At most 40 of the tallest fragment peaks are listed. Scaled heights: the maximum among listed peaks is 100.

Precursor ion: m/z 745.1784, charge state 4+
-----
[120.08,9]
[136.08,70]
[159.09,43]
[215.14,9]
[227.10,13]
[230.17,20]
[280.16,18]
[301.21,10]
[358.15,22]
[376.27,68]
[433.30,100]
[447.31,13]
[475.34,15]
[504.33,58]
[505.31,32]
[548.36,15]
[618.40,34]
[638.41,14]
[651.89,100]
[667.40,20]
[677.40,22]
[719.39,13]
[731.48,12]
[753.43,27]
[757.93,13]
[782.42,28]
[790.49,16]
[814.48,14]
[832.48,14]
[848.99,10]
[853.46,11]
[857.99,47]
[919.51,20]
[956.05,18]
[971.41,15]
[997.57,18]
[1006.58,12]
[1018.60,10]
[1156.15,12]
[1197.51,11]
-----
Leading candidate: (+229.16)-APDFTALK(+229.16)PDLSPVTLADYAGK(+229.16)
Probability correct: 0.99
PTMs: a TMT 6/10/11-plex tag on the N-terminus, a TMT 6/10/11-plex tag on K8 and a TMT 6/10/11-plex tag on K22; Formula: C129[13C]12H224N27[15N]3O39; Calculated monoisotopic mass: 2976.6781 Da; Share of listed intensity explained: 63%; Observed mass: 2976.684 Da; Residues the ladder does not order: P2-K8, P9-D10, P13-V14
Assignments: 120.08 immonium F, 136.08 immonium Y, 215.14 int TL, 230.17 cleaved tag, 301.21 b1, 376.27 y1, 433.30 y2, 504.33 y3, 651.89 b8(2+), 667.40 y4, 757.93 b10(2+), 782.42 y5, 814.48 b11(2+), 848.99 b12-18(2+), 853.46 y6, 857.99 b12(2+), 956.05 b14(2+), 997.57 b15-18(2+), 1006.58 b15(2+), 1156.15 b18(2+)

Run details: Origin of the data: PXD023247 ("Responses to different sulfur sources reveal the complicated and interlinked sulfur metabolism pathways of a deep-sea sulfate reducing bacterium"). Organism of origin: Oceanidesulfovibrio marinus. Conditions of this sample: run type: fraction series; strain: CS1; material: cells. Enzyme used for proteolysis: trypsin. Instrument used: Q Exactive Plus. Fragmentation used: HCD.